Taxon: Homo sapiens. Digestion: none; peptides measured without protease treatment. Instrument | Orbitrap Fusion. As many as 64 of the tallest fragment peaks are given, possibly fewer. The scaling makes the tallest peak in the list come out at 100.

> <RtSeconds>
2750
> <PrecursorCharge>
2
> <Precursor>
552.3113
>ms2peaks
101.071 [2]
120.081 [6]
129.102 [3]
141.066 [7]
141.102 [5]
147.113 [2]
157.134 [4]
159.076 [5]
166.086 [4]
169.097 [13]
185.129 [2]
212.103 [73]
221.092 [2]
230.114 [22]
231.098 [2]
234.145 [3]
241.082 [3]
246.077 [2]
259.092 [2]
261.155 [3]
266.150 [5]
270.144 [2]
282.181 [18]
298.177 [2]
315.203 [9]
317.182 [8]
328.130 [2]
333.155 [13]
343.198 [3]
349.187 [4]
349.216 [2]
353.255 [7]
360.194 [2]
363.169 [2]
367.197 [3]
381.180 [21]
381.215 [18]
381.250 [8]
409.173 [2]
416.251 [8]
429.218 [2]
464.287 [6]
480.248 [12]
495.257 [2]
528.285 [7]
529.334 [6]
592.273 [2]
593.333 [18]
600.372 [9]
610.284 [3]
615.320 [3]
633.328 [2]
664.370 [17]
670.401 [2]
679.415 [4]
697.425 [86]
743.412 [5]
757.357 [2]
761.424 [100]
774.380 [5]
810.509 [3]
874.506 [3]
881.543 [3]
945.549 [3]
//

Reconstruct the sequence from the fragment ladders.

Given a precursor m/z of 552.3113 and a charge of 2+, the neutral mass equals 1102.608 Da.

The y series goes from the C-terminus, and its starting value is water plus a proton (19.018):
y1 147.113: +128.095 = K
y2 234.145: +87.032 = S
y3 381.180: +147.035 = M(+15.99)
y4 480.248: +99.068 = V
y5 593.333: +113.085 = L/I
y6 664.370: +71.037 = A
y7 761.424: +97.054 = P
y8 874.506: +113.082 = L/I
y9 945.549: +71.043 = A
Spacing between the final y ion and MH+: 158.07 = a gap that may be A + S, or G + T (this step gives no order)

b series read N-terminus first; origin at a proton (1.007):
b2 159.076: +158.069 = a gap that may be A + S, or G + T (this step gives no order)
b3 230.114: +71.038 = A
b4 343.198: +113.084 = L/I

The steps fix [158.069]ALPALVM[+15.9949]SK, where a mass stands for residues that they leave open. Read L as L or I.

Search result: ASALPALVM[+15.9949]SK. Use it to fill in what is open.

Gap 158.069 -> AS (158.069)
Calculated mass 1102.606 Da; observed 1102.608 Da.

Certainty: high, 99%
Ion assignments: 129.102 y1-H2O | 141.066 b2-H2O | 141.102 int(PA-CO) | 147.113 y1 | 157.134 int(AL-CO) | 159.076 b2 | 169.097 int(PA) | 185.129 int(AL) | 212.103 b3-H2O | 230.114 b3 | 234.145 y2 | 282.181 int(ALP) | 315.203 a4 | 317.182 y3-CH4SO | 343.198 b4 | 349.216 y7-CH4SO(2+) | 360.194 int(LVM[+15.9949]) | 363.169 y3-H2O | 381.180 y3 | 381.215 y7(2+) | 381.250 int(PALV) | 416.251 y4-CH4SO | 480.248 y4 | 528.285 int(PALVM[+15.9949]) | 529.334 y5-CH4SO | 593.333 y5 | 600.372 y6-CH4SO | 615.320 int(PALVM[+15.9949]S) | 664.370 y6 | 697.425 y7-CH4SO | 743.412 y7-H2O | 761.424 y7 | 810.509 y8-CH4SO | 874.506 y8 | 881.543 y9-CH4SO | 945.549 y9